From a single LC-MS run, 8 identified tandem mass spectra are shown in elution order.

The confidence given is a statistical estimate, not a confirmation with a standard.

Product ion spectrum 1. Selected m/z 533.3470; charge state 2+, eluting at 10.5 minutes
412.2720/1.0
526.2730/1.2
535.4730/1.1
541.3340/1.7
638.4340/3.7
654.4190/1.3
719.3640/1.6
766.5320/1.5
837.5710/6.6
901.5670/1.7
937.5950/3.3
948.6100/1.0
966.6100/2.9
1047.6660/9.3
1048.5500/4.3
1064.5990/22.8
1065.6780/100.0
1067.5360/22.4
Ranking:
  VEAKLIKHK (good)
Protein: Very long-chain specific acyl-CoA dehydrogenase, mitochondrial (ACADVL, P49748)
Order not fixed by the main ion series: K7-K9
Peaks accounted for: y3 (412.27) | b5 (541.33) | y5 (638.43) | b6 (654.42) | y6 (766.53) | y7 (837.57) | b8-H2O (901.57) | y8-H2O (948.61) | y8 (966.61) | parent (1065.68)

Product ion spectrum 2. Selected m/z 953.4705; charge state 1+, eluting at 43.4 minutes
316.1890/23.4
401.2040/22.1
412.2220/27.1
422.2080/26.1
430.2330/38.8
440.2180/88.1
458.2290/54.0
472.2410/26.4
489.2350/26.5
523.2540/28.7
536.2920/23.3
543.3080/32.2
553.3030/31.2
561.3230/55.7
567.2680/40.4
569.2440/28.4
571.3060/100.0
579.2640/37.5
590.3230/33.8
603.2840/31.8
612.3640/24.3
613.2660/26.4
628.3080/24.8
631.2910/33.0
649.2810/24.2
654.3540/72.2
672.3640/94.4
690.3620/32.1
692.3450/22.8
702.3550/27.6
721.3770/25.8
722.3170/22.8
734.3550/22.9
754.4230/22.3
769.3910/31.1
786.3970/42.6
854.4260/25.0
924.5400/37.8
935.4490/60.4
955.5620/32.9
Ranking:
  SSISTLTNM (good)
Protein: Hepatocyte nuclear factor 1-beta (HNF1B, P35680)
Order not fixed by the main ion series: S1-S4, T5-T7, N8-M9
Peaks accounted for: internal TLT (316.19) | internal TLTN (430.23) | b5-H2O (458.23) | b6-H2O (571.31) | y5 (579.26) | y6-NH3 (649.28) | b7-H2O (672.36) | b7 (690.36) | b8-H2O (786.40) | parent-H2O (935.45)

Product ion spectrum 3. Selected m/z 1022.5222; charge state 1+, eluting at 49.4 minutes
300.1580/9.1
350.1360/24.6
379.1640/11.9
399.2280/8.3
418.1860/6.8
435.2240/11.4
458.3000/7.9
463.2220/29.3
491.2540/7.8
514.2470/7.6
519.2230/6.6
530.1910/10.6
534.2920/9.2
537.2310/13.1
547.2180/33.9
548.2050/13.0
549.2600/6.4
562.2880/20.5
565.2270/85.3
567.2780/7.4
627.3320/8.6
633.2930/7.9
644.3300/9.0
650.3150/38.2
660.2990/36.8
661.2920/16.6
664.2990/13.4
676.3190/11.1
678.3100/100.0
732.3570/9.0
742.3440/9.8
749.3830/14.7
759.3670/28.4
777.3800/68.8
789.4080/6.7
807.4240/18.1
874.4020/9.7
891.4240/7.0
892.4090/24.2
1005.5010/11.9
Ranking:
  SQYGEIVNI (firm)
Protein: RNA-binding motif protein, X-linked 2 (RBMX2, Q9Y388)
Order not fixed by the main ion series: S1-Q2, G4-E5
Peaks accounted for: internal GEI (300.16) | internal YGE (350.14) | b3 (379.16) | internal GEIV (399.23) | y4 (458.30) | internal YGEI (463.22) | a5 (537.23) | b5-H2O (547.22) | b5-NH3 (548.21) | b5 (565.23) | y6-NH3 (627.33) | a6 (650.32) | b6-H2O (660.30) | b6-NH3 (661.29) | b6 (678.31) | a7 (749.38) | b7-H2O (759.37) | b7 (777.38) | y7-H2O (789.41) | y7 (807.42) | b8-NH3 (874.40) | b8 (891.42) | parent-NH3 (1005.50)

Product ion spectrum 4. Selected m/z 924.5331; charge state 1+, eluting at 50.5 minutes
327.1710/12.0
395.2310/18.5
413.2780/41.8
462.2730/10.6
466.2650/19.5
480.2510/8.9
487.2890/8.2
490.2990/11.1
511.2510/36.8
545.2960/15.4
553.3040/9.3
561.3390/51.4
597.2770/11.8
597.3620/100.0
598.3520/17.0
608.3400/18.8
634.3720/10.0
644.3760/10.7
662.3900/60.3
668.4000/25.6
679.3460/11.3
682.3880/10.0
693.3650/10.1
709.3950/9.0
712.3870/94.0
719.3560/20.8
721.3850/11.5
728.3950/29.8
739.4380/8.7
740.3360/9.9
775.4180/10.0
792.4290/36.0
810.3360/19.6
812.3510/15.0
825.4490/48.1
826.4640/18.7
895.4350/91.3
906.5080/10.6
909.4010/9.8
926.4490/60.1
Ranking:
  VPPPVATPF (firm)
Protein: Zyxin (ZYX, Q15942)
Order not fixed by the main ion series: P3-V5, P8-F9
Peaks accounted for: internal PPPVA (462.27) | internal PPVAT (466.27) | b5 (490.30) | b6 (561.34) | b7-H2O (644.38) | b7 (662.39) | y7 (728.40) | y8 (825.45) | y8 13C (826.46) | parent-H2O (906.51)

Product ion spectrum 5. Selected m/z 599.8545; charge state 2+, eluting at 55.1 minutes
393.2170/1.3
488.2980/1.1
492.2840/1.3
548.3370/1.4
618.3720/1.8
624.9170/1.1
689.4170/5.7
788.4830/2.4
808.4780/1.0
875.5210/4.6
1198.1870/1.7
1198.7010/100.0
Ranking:
  (pyro)-QIVSVAARMLK (good)
Protein: Isochorismatase domain-containing protein 2 (ISOC2, Q96AB3)
Order not fixed by the main ion series: Q1-V3, A7-R8, M9-K11
Peaks accounted for: b4-H2O (393.22) | b5-H2O (492.28) | y5 (618.37) | y6 (689.42) | y7 (788.48) | b8 (808.48) | y8 (875.52) | parent (1198.70)

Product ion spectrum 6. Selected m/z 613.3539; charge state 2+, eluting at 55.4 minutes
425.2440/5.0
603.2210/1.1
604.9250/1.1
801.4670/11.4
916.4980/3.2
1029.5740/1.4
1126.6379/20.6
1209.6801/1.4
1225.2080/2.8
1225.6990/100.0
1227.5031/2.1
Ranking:
  VPLDPALMRTL (good)
Protein: Cytosolic Fe-S cluster assembly factor NUBP2 (NUBP2, Q9Y5Y2)
Order not fixed by the main ion series: P5-L11
Peaks accounted for: b4 (425.24) | y7 (801.47) | y8 (916.50) | y9 (1029.57) | y10 (1126.64) | parent (1225.70)

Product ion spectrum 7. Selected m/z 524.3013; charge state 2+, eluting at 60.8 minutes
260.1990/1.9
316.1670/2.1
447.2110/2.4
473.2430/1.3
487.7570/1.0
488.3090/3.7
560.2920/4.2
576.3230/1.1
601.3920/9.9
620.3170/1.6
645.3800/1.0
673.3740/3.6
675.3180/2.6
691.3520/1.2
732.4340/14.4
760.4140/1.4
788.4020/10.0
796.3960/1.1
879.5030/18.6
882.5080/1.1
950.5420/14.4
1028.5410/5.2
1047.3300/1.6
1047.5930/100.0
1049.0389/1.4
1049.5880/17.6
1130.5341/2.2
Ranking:
  PAFMLLDLK (firm)
Protein: Lipoamide acyltransferase component of branched-chain alpha-keto acid dehydrogenase complex, mitochondrial (DBT, P11182)
Order not fixed by the main ion series: L8-K9
Peaks accounted for: y2 (260.20) | b3 (316.17) | b4 (447.21) | internal MLLD (473.24) | y4 (488.31) | b5 (560.29) | y5 (601.39) | a6 (645.38) | b6 (673.37) | y6 (732.43) | a7 (760.41) | b7 (788.40) | y7 (879.50) | y8 (950.54) | parent (1047.59)

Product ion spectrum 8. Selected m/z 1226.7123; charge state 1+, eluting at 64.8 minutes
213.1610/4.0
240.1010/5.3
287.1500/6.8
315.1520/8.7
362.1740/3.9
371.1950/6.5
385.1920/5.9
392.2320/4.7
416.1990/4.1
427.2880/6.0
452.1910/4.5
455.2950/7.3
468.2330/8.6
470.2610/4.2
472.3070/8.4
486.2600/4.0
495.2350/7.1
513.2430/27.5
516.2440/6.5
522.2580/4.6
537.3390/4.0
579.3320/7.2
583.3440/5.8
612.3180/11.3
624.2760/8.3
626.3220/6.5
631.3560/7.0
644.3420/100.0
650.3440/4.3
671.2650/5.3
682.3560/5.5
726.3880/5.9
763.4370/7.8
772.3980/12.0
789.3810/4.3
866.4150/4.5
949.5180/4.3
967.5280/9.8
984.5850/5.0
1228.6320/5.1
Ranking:
  VLLEQPTWQL (good)
Protein: Protein CNPPD1 (CNPPD1, Q9BV87)
Order not fixed by the main ion series: V1-L2, L3-E4, P6-W8, Q9-L10
Peaks accounted for: b2 (213.16) | internal LEQ (371.20) | internal PTW (385.19) | internal TWQ (416.20) | a4 (427.29) | b4 (455.30) | internal QPTW (513.24) | b5 (583.34) | y5-H2O (626.32) | y5 (644.34) | b7-H2O (763.44) | y6 (772.40) | b8-H2O (949.52) | b8 (967.53)

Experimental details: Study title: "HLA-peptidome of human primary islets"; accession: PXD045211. Origin (species): Homo sapiens. Conditions of this sample: material: pancreatic islets; clinical group: non-diabetic donor; treatment: none (untreated); extract: HLA class I-bound peptides (W6/32 immunoprecipitation). Enzyme field: none; sample not digested. MS instrument: timsTOF SCP.